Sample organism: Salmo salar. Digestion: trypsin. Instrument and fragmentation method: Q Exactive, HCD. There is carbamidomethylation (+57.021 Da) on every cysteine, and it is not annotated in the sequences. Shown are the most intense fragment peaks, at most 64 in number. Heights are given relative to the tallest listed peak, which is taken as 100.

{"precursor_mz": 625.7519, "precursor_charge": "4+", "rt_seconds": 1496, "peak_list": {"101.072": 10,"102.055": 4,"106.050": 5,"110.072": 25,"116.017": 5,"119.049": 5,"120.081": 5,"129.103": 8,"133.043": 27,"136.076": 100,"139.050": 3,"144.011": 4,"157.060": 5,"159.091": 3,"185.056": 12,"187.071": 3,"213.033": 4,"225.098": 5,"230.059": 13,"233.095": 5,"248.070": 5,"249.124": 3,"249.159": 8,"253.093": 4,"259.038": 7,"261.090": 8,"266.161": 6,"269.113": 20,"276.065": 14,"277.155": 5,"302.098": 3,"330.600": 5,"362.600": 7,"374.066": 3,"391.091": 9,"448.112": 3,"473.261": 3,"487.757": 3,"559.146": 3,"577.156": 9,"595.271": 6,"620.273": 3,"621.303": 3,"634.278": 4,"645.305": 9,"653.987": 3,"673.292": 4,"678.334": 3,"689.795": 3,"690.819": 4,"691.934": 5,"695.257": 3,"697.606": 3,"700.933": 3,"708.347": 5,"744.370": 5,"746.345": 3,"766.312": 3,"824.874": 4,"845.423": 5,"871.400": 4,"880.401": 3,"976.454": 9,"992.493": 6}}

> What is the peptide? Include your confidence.
CDDGEM[+15.9949]QYEDHKPICSHLYS
Assignment confidence: 99%
Competing matches: -

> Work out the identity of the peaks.
101.072 immonium Q | 102.055 immonium E | 106.050 y1 | 110.072 immonium H | 133.043 a1 | 136.076 immonium Y | 187.071 internal-GE | 225.098 internal-SH | 248.070 a2 | 249.159 internal-LY-CO | 253.093 internal-DH | 266.161 internal-HK | 269.113 y2 | 276.065 b2 | 277.155 internal-LY | 302.098 internal-DGE | 391.091 b3 | 448.112 b4 | 559.146 b5-H2O | 577.156 b5 | 621.303 y10(2+) | 708.347 internal-PICSHL | 766.312 y6 | 824.874 y13(2+) | 880.401 y14-NH3(2+) | 976.454 y8

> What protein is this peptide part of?
Complement factor H (LOC106595673, A0ABM3CBC1), residues 806 to 825; it is shared, with other genes numbering 2.

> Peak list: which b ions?
b2, b3, b4 and b5.

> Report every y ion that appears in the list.
y1, y2, y6, y8, y10 and y13.

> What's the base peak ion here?
The ion at m/z 136.076 is immonium Y, corresponding to the immonium ion of tyrosine.